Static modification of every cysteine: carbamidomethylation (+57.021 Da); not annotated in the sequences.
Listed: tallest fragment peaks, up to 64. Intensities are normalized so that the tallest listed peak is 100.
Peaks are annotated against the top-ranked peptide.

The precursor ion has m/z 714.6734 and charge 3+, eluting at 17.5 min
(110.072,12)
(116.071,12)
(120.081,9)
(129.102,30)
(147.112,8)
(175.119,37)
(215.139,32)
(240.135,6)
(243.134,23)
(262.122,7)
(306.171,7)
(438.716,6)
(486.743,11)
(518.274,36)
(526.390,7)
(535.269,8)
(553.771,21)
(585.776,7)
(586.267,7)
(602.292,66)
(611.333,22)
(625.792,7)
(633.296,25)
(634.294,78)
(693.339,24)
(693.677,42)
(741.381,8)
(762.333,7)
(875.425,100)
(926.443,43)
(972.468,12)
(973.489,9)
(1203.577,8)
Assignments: 175.12 [y1] | 611.33 [y5] | 306.17 [y5(2+)] | 926.44 [y8] | 585.78 [y10(2+)] | 634.29 [y11(2+)] | 243.13 [b2] | 875.43 [b7] | 972.47 [b8] | 486.74 [b8(2+)] | 535.27 [b9(2+)] | 553.77 [y10-CH4SO(2+)] | 1203.58 [y11-CH4SO] | 602.29 [y11-CH4SO(2+)] | 215.14 [a2] | 693.34 [precursor-CH4SO(3+)] | 518.27 [DFRV internal] | 110.07 [Imm-H] | 120.08 [Imm-F] | 693.68 [precursor-CH4SO(3+) 13C]
Peptide candidates:
#1 LEDFRVDPPM(ox)GEEGNHKR	0.90
Theoretical neutral mass: 2140.9960 Da | Matched intensity: 81% | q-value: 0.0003 | Organism: Homo sapiens

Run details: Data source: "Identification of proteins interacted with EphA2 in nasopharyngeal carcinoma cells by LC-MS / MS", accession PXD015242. Origin (species): Homo sapiens. Sample conditions: strain: 5-8F nasopharyngeal carcinoma cell line; material: cell lysate; health: nasopharyngeal carcinoma; extract: anti-EphA2 co-immunoprecipitate, SDS-PAGE in-gel tryptic digest. Proteins were subjected to digestion with trypsin. The measurements used Q Exactive as the mass spectrometer and HCD for fragmentation.